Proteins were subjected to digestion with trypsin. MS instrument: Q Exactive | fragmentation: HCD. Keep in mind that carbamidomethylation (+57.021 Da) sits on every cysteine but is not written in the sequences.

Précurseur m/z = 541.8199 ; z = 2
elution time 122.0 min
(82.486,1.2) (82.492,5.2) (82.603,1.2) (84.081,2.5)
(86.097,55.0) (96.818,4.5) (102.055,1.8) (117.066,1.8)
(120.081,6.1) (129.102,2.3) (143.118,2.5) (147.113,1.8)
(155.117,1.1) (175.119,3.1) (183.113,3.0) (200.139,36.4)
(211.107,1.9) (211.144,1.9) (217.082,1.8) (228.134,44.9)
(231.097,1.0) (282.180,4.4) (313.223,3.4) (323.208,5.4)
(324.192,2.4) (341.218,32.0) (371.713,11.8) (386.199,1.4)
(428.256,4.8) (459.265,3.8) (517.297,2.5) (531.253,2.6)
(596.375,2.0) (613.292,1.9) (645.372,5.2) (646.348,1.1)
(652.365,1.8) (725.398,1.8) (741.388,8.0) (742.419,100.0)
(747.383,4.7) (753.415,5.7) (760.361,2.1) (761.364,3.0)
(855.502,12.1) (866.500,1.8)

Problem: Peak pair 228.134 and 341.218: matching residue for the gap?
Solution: Delta = 113.084; match: leucine or isoleucine (L/I) (residue mass 113.084).

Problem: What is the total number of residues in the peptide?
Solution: The peptide has 10 residues.

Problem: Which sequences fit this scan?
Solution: NLLPSVGVQR (prob. 0.99)

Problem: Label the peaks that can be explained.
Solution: 86.097 imm L/I, 175.119 y1+, 200.139 a2+, 211.107 b2-NH3+, 211.144 internal LP, 228.134 b2+, 313.223 a3+, 323.208 b3-H2O+, 324.192 b3-NH3+, 341.218 b3+, 371.713 y7++, 428.256 y8++, 459.265 y4+, 645.372 y6+, 725.398 y7-NH3+, 742.419 y7+, 855.502 y8+

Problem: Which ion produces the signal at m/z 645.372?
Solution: The identity of the m/z 645.372 peak is y6+: the last 6 residues (SVGVQR), charge 1+.